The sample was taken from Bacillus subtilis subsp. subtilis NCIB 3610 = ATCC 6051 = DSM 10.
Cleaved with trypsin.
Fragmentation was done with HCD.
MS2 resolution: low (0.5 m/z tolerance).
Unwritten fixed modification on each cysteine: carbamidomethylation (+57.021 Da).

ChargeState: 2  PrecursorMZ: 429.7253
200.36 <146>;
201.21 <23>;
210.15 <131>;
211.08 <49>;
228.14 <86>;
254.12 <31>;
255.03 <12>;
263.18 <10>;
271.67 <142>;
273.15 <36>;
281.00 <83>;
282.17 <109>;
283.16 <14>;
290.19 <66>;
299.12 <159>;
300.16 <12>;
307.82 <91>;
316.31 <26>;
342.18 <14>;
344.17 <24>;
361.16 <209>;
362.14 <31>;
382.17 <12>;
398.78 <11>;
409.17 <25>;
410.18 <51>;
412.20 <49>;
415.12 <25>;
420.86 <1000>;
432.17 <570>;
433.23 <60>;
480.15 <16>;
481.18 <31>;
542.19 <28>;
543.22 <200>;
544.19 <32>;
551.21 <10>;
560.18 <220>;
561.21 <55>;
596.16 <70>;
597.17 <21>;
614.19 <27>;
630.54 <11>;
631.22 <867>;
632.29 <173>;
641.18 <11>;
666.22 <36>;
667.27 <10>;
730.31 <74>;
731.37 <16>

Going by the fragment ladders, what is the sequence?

The neutral mass calculated from the precursor m/z 429.7253 and charge 2+ is 857.436 Da.

Reading from the C-terminal end, the y series starts at water plus a proton (19.018):
y2 290.19: +271.17 = maybe D + R; order not shown
y3 361.16: +70.97 = A
y4 432.17: +71.01 = A
y5 560.18: +128.01 = K/Q
y6 631.22: +71.04 = A
y7 730.31: +99.09 = V
From the last y ion to the whole peptide (MH+): 128.13 = K/Q

In the b series, reading runs from the N-terminus and begins at a proton (1.007):
b2 228.14: +227.13 = maybe A + R, or K/Q + V, or L/I + N; order not shown
b3 299.12: +70.98 = A

What the steps support is (K/Q)VA(K/Q)AA<gap 271.17>; they leave the rest open.

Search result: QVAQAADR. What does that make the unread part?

Gap 271.17 -> DR (271.128)
Its calculated mass is 857.436 Da, and the precursor gives 857.436.

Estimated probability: 99%
Fragment matches: 210.15 b2-H2O+; 228.14 b2+; 271.67 y5-H2O++; 273.15 y2-NH3+; 281.00 b3-H2O+ or y5++; 282.17 b3-NH3+; 290.19 y2+; 299.12 b3+; 316.31 y6++; 344.17 y3-NH3+; 361.16 y3+; 362.14 y3+ isotope; 409.17 b4-H2O+; 410.18 b4-NH3+; 415.12 y4-NH3+; 420.86 prec-H2O++; 432.17 y4+; 433.23 y4+ isotope; 481.18 b5-NH3+; 542.19 y5-H2O+; 543.22 y5-NH3+; 544.19 y5-NH3+ isotope; 560.18 y5+; 561.21 y5+ isotope; 614.19 y6-NH3+; 631.22 y6+; 632.29 y6+ isotope; 666.22 b7-H2O+; 730.31 y7+; 731.37 y7+ isotope